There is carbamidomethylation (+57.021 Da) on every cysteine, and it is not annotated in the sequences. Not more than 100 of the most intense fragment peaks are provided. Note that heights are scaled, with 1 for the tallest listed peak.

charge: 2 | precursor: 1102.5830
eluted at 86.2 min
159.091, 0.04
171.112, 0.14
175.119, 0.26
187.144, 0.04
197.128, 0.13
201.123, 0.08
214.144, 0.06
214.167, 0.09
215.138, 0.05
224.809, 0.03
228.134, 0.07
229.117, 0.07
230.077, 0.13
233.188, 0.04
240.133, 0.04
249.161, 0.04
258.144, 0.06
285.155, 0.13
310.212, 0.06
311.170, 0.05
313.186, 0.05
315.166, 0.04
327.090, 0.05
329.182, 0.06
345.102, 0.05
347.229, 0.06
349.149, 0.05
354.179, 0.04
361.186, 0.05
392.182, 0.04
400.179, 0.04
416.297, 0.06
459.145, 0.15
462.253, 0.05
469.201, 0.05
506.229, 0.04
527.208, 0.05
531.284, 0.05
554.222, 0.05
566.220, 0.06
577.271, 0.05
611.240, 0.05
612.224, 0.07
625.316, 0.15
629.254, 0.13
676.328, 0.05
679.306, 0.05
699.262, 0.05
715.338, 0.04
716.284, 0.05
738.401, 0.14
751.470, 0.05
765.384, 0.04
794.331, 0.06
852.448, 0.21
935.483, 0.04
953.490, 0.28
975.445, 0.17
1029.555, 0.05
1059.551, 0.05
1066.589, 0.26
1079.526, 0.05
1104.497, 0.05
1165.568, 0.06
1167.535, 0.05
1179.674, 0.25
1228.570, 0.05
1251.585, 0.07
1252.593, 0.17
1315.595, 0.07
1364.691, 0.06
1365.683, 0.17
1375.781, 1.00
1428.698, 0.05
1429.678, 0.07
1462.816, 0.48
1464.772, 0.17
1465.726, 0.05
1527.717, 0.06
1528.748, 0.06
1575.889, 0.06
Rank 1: GINDGGDLSPVLLTNLYDSIK
Reliability: fairly high
Competing matches: none found
Mods: none; Formula: C97H158N24O34; Theoretical neutral mass: 2203.1372 Da; Precursor mass error: +6.4 ppm; Share of listed intensity explained: 56%; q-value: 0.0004; From protein: Cytohesin-1 (DPMN_035267, A0A9D4RKV2); Taxon: Dreissena polymorpha; Precursor neutral mass: 2203.151 Da; Stretches of unproven order: G1-I2, G5-D7, P10-V11, S19-K21
Peak assignments:
y(3)+: 347.229
y(4)+: 462.253
y(5)+: 625.316
y(6)+: 738.401
y(7)+: 852.448
y(8)+: 953.490
y(9)+: 1066.589
y(10)+: 1179.674
y(12)+: 1375.781
y(13)+: 1462.816
y(14)+: 1575.889
b(2)+: 171.112
b(3)+: 285.155
b(4)+: 400.179
b(7)+: 629.254
y(8)-H2O+: 935.483
b(7)-H2O+: 611.240
b(7)-NH3+: 612.224
int LT-CO: 187.144
int PV: 197.128
int LS: 201.123
int LT: 215.138
int IN: 228.134
int DL: 229.117
int ND: 230.077
int PVL: 310.212
int LTN-H2O: 311.170
int LTN: 329.182
int DGGD: 345.102
int LYD: 392.182

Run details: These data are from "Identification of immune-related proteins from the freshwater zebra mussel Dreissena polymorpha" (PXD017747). Sample species: Dreissena polymorpha. The digestion used trypsin. Instrument: Q Exactive HF.